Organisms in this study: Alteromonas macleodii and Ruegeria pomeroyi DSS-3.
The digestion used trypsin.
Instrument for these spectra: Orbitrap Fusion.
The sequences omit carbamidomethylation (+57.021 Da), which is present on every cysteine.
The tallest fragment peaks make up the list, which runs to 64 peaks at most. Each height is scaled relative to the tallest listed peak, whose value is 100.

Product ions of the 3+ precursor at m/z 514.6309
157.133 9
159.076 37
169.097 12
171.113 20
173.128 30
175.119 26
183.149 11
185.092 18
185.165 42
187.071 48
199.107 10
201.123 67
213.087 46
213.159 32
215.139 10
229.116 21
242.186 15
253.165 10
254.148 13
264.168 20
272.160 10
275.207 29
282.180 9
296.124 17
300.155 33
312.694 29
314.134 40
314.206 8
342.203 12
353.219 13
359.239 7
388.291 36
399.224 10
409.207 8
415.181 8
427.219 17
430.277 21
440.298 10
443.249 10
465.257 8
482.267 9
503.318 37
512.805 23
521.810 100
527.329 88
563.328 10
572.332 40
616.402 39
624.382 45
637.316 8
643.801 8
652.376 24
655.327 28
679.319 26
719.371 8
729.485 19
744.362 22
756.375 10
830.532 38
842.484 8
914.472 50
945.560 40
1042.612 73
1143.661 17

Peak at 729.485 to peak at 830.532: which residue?
A difference of 101.047 is observed; it matches threonine (T), residue mass 101.048.

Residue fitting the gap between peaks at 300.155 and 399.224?
Gap: 99.069 | Match: valine (V) | Residue mass: 99.068

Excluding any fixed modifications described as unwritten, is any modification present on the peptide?
No reportable modification.

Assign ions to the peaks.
{"y2 +KK": 275.21, "y3 +I": 388.29, "y4 +D": 503.32, "y5 +I": 616.40, "y6 +L": 729.49, "y7 +T": 830.53, "y8 +D": 945.56, "y9 +P": 1042.61, "y9^2+": 521.81, "y10 +T": 1143.66, "y10^2+": 572.33, "b2 +AD": 187.07, "b3 +I": 300.16, "b4 +V": 399.22, "y9-H2O^2+": 512.81, "y10-H2O^2+": 563.33, "a2": 159.08, "a3": 272.16, "internal VT-CO": 173.13, "internal PD-CO": 185.09, "internal IV-CO": 185.17, "internal TP": 199.11, "internal VT": 201.12, "internal PD": 213.09, "internal IV": 213.16, "internal TL": 215.14, "internal DI": 229.12, "internal IK": 242.19, "internal TPD-H2O": 296.12, "internal TPD": 314.13, "internal IVT": 314.21, "internal LID": 342.20, "internal TPDT": 415.18, "internal PDTL": 427.22, "internal DTLI": 443.25, "internal PDTLID": 655.33}

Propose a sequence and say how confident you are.
ADIVTPDTLIDIKK (confidence 0.99)
Likely interfering peptide: GLIRPDFDPPALAR (3+, m/z 513.29): b2 171.11, y1 175.12, y3 359.24, y4 430.28, b4 440.30, y5 527.33, y6 624.38, b6 652.38, b8 914.47